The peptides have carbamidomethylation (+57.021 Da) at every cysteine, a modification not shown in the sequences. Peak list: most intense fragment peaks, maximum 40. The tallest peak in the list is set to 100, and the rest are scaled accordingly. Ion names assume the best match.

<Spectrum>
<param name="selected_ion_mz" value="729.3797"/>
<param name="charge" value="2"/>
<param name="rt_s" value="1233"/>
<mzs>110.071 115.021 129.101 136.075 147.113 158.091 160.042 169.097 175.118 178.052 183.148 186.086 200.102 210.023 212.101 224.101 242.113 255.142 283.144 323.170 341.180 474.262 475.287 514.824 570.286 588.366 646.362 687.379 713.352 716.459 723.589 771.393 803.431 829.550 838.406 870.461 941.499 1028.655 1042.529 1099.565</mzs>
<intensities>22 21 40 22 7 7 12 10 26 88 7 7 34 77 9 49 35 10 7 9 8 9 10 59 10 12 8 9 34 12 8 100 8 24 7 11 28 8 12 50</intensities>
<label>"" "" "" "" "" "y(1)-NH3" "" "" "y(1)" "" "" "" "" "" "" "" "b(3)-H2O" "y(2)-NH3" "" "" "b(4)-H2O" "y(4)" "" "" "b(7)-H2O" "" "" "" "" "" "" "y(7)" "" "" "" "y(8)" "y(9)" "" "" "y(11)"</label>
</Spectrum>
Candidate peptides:
1. GTTVGTAVPAETTPR: 90%
Formula: C61H104N18O23
Monoisotopic mass: 1456.7522 Da
Explained intensity: 32%
Cleavages seen: 6 of 14
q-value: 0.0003
Organism: Streptomyces coelicolor
Residues whose order the peaks leave open: G1-V4, G5-T6, P9-E11, T12-P14

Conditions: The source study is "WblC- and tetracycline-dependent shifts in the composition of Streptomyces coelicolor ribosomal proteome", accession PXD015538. Species: Streptomyces coelicolor A3(2). The sample: strain: A3(2); material: 70S ribosome fraction; genotype: wild type; treatment: untreated. The digest was prepared with trypsin. Fragment spectra were generated by HCD and measured on Q Exactive.